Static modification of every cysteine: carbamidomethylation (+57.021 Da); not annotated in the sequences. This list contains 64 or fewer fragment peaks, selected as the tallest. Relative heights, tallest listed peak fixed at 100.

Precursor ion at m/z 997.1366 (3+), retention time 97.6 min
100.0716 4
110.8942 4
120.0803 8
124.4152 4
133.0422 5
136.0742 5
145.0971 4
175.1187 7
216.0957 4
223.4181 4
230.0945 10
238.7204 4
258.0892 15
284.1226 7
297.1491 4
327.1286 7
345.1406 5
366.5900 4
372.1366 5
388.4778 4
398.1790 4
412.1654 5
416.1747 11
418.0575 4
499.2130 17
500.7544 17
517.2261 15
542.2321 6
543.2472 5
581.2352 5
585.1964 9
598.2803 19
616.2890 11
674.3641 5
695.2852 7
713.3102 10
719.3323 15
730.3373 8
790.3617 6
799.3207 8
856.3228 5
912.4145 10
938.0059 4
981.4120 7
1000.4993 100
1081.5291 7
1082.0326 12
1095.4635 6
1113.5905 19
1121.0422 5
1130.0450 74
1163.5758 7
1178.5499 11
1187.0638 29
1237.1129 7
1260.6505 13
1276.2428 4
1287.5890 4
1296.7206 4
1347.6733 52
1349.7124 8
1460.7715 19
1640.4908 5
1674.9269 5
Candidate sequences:
1. ATENTVNPCPDDTLISFLPLAHMFER picked at isotope +1 0.85
2. something unlisted 0.15
Elemental formula: C131H202N34O42S2
Backbone bonds with an ion: 14 of 25
Source protein: Long-chain-fatty-acid--CoA ligase 1 (ACSL1, P33121)
Neutral mass: 2988.388 Da (M+1 peak)
Order taken from the database: A1-N4, C9-D12, T13-L14, P19-L20, H22-E25
Annotation:
* 175.1187 = y1+
* 719.3323 = y5+
* 790.3617 = y6+
* 1000.4993 = y8+
* 500.7544 = y8++
* 1113.5905 = y9+
* 1260.6505 = y10+
* 1347.6733 = y11+
* 1460.7715 = y12+
* 1674.9269 = y14+
* 1081.5291 = y18++
* 1130.0450 = y19++
* 1187.0638 = y20++
* 416.1747 = b4+
* 517.2261 = b5+
* 616.2890 = b6+
* 730.3373 = b7+
* 1121.0422 = y19-H2O++
* 1178.5499 = y20-NH3++
* 284.1226 = b3-H2O+
* 499.2130 = b5-H2O+
* 598.2803 = b6-H2O+
* 713.3102 = b7-NH3+
* 145.0971 = a2+
* 216.0957 = internal-NT
* 230.0945 = internal-PC-CO
* 258.0892 = internal-PC
* 327.1286 = internal-TEN-H2O
* 345.1406 = internal-TEN
* 585.1964 = internal-PCPDD
* 120.0803 = immonium F
* 133.0422 = immonium C(cam)
* 1082.0326 = y18++ isotope

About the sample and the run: Species: Homo sapiens. Proteolysis: trypsin. Fragmentation was carried out by HCD.